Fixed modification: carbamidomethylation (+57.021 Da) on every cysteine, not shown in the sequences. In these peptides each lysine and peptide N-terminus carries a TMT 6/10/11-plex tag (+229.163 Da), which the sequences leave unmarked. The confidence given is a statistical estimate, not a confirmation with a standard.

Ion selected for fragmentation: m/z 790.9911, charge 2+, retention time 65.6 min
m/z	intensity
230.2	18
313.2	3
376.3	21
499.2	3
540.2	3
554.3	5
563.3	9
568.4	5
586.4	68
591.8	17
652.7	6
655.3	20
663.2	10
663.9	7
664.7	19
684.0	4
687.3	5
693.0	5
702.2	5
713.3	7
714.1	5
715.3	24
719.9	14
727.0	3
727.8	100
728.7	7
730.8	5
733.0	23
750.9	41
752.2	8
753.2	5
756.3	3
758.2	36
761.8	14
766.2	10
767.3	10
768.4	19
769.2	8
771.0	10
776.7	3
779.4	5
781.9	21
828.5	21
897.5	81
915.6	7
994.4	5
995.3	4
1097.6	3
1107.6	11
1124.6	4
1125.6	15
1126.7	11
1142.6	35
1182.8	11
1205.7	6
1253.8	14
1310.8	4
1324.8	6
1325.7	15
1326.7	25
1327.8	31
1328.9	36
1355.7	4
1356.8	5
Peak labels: 376.3 -> y1, 554.3 -> b7-H3PO4++, 563.3 -> y6-H3PO4++, 568.4 -> y3-H2O, 586.4 -> y3, 591.8 -> y7-H3PO4++, 655.3 -> y4-H3PO4, 687.3 -> a3, 715.3 -> b3, 768.4 -> y5-H3PO4, 769.2 -> y5-H3PO4 M+1, 781.9 -> prec-H2O++, 828.5 -> b4, 897.5 -> b5-H3PO4, 1107.6 -> b7-H3PO4, 1125.6 -> y6-H3PO4, 1126.7 -> y6-H3PO4 M+1, 1182.8 -> y7-H3PO4
Top candidate: AGKLS(+79.97)PLK (99%)
Modified residues: phosphorylation on S5; Molecular formula: C61[13C]12H129N13[15N]3O19P; Calculated monoisotopic mass: 1579.9671 Da; Error: +0.3 ppm; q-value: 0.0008; Precursor neutral mass: 1579.968 Da

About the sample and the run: The sample under study is from Homo sapiens. Sample details: strain: HEK293T; material: cells; extract: phosphopeptide enrichment (Fe-NTA); fraction: 1. Digestion enzyme: trypsin. Instrument: Orbitrap Fusion Lumos, CID. Fragment masses are of low resolution, good to about 0.5 m/z.